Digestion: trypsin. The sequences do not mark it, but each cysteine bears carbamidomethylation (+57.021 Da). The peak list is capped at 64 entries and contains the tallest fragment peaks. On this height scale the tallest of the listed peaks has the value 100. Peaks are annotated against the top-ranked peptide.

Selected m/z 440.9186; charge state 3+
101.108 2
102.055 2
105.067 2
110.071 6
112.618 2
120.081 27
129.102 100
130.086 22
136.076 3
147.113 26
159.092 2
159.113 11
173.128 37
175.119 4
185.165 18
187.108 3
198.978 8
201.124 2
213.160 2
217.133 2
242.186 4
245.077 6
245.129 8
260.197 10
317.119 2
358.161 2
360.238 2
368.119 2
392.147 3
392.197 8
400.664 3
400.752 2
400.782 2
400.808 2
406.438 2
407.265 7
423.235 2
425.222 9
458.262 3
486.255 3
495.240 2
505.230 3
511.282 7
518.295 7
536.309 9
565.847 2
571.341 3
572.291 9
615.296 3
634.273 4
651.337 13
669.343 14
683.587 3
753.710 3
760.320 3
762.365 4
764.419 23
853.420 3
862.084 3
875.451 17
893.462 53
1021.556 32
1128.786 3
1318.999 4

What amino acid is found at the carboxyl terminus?
K, that is, lysine.

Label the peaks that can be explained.
imm K at 101.108; imm E at 102.055; imm F at 120.081; y_1-H2O at 129.102; y_1-NH3 at 130.086; y_1 at 147.113; a_2 at 159.113; int SI-CO at 173.128; b_2 at 187.108; int SI at 201.124; y_2-H2O at 242.186; int DE at 245.077; y_2 at 260.197; int ELD at 358.161; int DEF at 392.147; y_3 at 407.265; int SIKE at 458.262; int KELD at 486.255; int LDEF at 505.230; y_8^2 at 511.282; y_4-H2O at 518.295; y_4 at 536.309; y_5 at 651.337; y_6 at 764.419; y_7-H2O at 875.451; y_7 at 893.462; y_8 at 1021.556

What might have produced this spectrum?
VSIKELDEFLK
Posterior probability: 99%

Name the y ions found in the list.
y1, y2, y3, y4, y5, y6, y7 and y8.

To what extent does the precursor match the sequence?
+0.2 ppm, based on a calculated m/z of 440.9185.

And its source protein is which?
16 kDa calcium-binding protein (Q07167), residues 93 to 103.